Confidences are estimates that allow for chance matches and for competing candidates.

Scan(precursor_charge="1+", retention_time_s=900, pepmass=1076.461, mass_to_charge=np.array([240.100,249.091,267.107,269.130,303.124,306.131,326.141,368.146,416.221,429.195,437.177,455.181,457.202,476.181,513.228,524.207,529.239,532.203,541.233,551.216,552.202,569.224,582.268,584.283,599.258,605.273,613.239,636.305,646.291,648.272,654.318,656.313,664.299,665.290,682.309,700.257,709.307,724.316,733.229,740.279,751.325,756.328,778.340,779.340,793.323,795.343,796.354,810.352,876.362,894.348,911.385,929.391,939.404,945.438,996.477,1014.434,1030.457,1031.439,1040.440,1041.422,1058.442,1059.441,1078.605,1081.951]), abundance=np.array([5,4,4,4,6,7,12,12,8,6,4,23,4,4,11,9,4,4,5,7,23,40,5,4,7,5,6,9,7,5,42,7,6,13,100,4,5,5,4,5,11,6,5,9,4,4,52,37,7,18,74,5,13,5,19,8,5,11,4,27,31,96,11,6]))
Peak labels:
709.31 → y6
810.35 → y7 +T
939.40 → y8 +E
267.11 → b2 +HE
368.15 → b3 +T
455.18 → b4 +S
569.22 → b5 +N
682.31 → b6 +I
796.35 → b7 +N
911.39 → b8 +D
793.32 → y7-NH3
437.18 → b4-H2O
551.22 → b5-H2O
552.20 → b5-NH3
664.30 → b6-H2O
665.29 → b6-NH3
778.34 → b7-H2O
779.34 → b7-NH3
894.35 → b8-NH3
541.23 → a5
654.32 → a6
1058.44 → prec-H2O
1059.44 → prec-NH3
303.12 → internal-TSN
457.20 → internal-NIND
Best match: HETSNINDF [0.99]
Elemental formula: C45H65N13O18
Theoretical neutral mass: 1075.4571 Da
Share of listed intensity explained: 69%
Bond coverage: 8 of 8
Organism: Homo sapiens
Observed mass: 1075.454 Da
Residues the ladder does not order: none

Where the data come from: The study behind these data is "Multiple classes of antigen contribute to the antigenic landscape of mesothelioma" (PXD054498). Taxon: Homo sapiens. Experimental condition: material: pleural effusion cells; clinical group: epithelioid malignant pleural mesothelioma; extract: HLA class I peptides (W6/32 immunoprecipitation). Sample preparation did not include digestion with a protease. The mass spectrometer used for acquisition was Bruker Daltonics timsTOF series.